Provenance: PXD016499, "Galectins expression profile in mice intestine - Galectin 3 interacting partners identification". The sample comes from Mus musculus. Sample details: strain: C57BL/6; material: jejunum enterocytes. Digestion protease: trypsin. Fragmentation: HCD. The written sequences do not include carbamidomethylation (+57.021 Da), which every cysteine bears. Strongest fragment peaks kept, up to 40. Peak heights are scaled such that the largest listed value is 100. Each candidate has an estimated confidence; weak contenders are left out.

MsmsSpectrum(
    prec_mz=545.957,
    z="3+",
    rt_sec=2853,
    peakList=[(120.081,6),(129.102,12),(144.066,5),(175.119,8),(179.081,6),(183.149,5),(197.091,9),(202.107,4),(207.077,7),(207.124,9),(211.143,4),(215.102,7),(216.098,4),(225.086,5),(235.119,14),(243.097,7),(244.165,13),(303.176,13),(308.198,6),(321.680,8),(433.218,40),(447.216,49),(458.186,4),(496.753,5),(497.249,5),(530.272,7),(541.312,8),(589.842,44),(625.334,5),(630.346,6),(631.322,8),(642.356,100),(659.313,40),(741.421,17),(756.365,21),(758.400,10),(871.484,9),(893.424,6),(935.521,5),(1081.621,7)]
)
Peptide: [Acetyl]-EATNPPIIQEEKPK
Estimated confidence: leaning
Fragment ions:
- 589.84: y10(2+)
- 244.17: y2
- 129.10: y1-18
- 758.40: y6
- 871.48: y7
- 541.31: y9(2+)
- 215.10: a2
- 1081.62: y9
- 243.10: b2
- 308.20: internal-PPI
- 630.35: y5
- 225.09: b2-18
- 144.07: a1
- 458.19: b4